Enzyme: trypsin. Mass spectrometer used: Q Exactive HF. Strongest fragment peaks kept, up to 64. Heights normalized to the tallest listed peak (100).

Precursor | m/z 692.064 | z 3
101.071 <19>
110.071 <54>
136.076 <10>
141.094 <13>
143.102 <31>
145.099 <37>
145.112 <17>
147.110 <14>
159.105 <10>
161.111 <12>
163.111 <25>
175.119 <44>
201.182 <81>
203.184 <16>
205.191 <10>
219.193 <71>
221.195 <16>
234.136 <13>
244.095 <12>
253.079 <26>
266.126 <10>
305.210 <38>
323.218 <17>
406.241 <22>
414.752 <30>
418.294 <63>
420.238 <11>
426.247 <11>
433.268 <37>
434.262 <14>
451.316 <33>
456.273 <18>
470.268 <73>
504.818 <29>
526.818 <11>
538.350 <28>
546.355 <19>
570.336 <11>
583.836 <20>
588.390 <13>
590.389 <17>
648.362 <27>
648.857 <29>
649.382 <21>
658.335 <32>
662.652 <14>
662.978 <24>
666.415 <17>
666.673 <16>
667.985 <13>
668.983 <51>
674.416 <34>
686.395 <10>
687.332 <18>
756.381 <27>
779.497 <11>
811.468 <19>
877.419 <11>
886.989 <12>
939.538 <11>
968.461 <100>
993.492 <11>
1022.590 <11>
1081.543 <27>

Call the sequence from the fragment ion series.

Precursor: m/z 692.064; charge: 3+; neutral mass: 2073.170 Da.

The y series goes from the C-terminus, and its starting value is water plus a proton (19.018):
y1 451.316: +432.298 = K(+304.21)
y2 538.350: +87.034 = S
y3 666.415: +128.065 = Q
y4 779.497: +113.082 = L/I
y6 1022.590: +243.093 = tentatively D + Q, or E + N, or G + W, order unknown
Difference between MH+ and the last y ion: 1051.59 = residues left unassigned

Reading the b ions from the N-terminus, with a proton (1.007) as the start:
b1 433.268: +432.261 = Q with the terminal +304.21
b2 546.355: +113.087 = L/I
b3 674.416: +128.061 = Q
b4 811.468: +137.052 = H
b5 939.538: +128.070 = Q

Joining the ladders at b 939.538 and y 1022.590: 113.06 = L/I

Putting the steps together: (itraq8)-QLQHQL[gap 243.093]LQSK(itraq8). This is not a full sequence. Any L could be I.

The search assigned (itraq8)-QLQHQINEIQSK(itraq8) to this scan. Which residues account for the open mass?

The gap of 243.093 is NE, calculated 243.086.
Whole peptide: calculated 2073.179 Da, measured 2073.170.

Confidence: confident, 99%
Interpreted peaks:
470.27  b5^2
110.07  imm H
433.27  b1
674.42  b3
451.32  y1
538.35  y2
648.36  b8^2
406.24  b4^2
649.38  y3-17
583.84  b7^2
546.36  b2
811.47  b4
101.07  imm Q
666.42  y3
526.82  b6^2
779.50  y4
1022.59  y6
939.54  b5
686.40  precursor-17^3